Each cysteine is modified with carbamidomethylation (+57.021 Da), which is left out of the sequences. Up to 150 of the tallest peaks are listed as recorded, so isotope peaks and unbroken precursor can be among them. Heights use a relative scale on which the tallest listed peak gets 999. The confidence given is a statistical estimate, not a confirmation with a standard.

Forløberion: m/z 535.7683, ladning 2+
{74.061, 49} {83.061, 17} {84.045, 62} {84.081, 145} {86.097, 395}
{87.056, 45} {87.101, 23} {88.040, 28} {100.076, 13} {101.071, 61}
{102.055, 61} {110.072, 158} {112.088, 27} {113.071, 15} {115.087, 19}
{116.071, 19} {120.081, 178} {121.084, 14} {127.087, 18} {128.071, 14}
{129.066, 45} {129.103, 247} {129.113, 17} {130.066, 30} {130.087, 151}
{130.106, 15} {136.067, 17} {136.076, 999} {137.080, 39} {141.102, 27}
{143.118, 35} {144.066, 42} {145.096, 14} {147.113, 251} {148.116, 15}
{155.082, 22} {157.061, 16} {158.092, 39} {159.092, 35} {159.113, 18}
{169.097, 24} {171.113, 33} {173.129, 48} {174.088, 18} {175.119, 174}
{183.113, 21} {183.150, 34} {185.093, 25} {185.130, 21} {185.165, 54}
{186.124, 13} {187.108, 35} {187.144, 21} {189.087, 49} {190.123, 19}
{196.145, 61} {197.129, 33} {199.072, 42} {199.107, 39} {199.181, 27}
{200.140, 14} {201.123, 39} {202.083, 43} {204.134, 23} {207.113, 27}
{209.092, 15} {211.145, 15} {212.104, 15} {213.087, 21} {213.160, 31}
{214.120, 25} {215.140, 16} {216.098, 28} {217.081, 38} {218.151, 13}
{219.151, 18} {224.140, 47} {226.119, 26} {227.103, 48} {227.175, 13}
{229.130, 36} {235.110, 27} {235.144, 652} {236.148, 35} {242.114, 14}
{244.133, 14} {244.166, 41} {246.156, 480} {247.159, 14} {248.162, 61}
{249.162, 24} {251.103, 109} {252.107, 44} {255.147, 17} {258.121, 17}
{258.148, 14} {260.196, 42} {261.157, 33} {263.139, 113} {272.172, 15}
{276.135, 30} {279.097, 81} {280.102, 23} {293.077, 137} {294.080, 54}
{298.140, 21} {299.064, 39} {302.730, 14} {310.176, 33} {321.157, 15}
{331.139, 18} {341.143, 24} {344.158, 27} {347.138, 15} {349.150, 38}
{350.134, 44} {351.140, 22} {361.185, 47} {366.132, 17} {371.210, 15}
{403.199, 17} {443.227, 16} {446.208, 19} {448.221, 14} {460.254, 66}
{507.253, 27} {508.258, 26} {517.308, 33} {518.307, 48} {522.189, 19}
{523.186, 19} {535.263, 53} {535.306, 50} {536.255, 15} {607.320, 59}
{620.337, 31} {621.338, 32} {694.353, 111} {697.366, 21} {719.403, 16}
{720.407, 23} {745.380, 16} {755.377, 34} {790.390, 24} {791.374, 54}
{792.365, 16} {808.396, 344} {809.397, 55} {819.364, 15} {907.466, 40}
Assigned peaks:
ion	m/z
immonium N	87.056
immonium D	88.040
immonium R-NH3	112.088
immonium F	120.081
immonium F isotope	121.084
immonium R	129.113
immonium Y	136.076
immonium Y isotope	137.080
y1-NH3+	158.092
internal NS-CO	174.088
y1+	175.119
internal VN-CO	186.124
internal NS	202.083
internal SF-CO	207.113
internal VN	214.120
y2-NH3+	229.130
internal SF	235.110
a2+	235.144
a2+ isotope	236.148
y2+	246.156
y2+ isotope	247.159
b2+	263.139
internal NSF-H2O	331.139
y3-NH3+	344.158
internal NSF	349.150
y3+	361.185
y4-NH3+	443.227
b4-H2O+	446.208
internal VNSF	448.221
y4+	460.254
y5+	607.320
y6+	694.353
y7-H2O+	790.390
y7-NH3+	791.374
y7+	808.396
y7+ isotope	809.397
y8+	907.466
Top candidate: YVNSFVDAR, near certain, 99%
PTMs: none
Formula: C48H71N13O15
Mass error: +2.6 ppm
Bonds covered: 8 of 8
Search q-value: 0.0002
Protein's organism: Caenorhabditis elegans
Measured neutral mass: 1069.522 Da

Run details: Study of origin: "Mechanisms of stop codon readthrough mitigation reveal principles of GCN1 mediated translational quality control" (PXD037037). The study covers Caenorhabditis elegans and Homo sapiens. Proteins were digested with trypsin. The fragmentation method was HCD, and the measurements were made on Q Exactive HF.